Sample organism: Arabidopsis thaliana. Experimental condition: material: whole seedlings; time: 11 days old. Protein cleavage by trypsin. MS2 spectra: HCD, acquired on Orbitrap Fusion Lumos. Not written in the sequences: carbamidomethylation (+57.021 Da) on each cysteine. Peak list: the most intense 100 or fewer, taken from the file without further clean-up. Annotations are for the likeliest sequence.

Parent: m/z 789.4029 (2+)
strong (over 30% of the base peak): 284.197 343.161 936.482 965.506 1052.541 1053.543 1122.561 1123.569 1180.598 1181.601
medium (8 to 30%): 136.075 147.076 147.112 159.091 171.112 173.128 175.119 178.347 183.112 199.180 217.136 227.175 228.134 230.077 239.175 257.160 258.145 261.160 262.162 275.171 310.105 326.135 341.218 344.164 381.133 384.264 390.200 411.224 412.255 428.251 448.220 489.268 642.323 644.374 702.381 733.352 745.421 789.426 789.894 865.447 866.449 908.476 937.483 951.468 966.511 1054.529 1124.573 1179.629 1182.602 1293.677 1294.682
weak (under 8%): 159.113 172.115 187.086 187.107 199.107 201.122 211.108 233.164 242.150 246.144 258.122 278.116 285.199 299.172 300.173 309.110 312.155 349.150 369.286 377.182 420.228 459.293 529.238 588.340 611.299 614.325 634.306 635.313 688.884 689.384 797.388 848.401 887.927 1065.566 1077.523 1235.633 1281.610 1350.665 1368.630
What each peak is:
147.11: y(1) +K
275.17: y(2) +Q
390.20: y(3) +D
489.27: y(4) +V
588.34: y(5) +V
702.38: y(6) +N
865.45: y(7) +Y
936.48: y(8) +A
1122.56: y(9) +W
1235.63: y(10) +L
1350.67: y(11) +D
228.13: b(2) +LN
343.16: b(3) +D
642.32: b(5) +LW
257.16: y(2)-H2O
258.15: y(2)-NH3
848.40: y(7)-NH3
211.11: b(2)-NH3
326.14: b(3)-NH3
349.15: internal AYN
377.18: internal YNV
448.22: internal AYNV
529.24: internal NDLW
136.08: imm. Y
159.09: imm. W
344.16: b(3)+i
866.45: y(7)+i
937.48: y(8)+i
Best hit: LNDLWAYNVVDQK (99%)
Molecular formula: C72H108N18O22; Precursor error: +1.7 ppm; Share of listed intensity explained: 33%
Another precursor seems to contribute: IGLLGASGYTGAEIVR (2+, m/z 788.94): b(2) 171.11, y(1) 175.12, b(3) 284.20, y(6) 644.37, y(7) 745.42, y(9) 965.51, y(10) 1052.54, y(11) 1123.57, y(12) 1180.60, y(13) 1293.68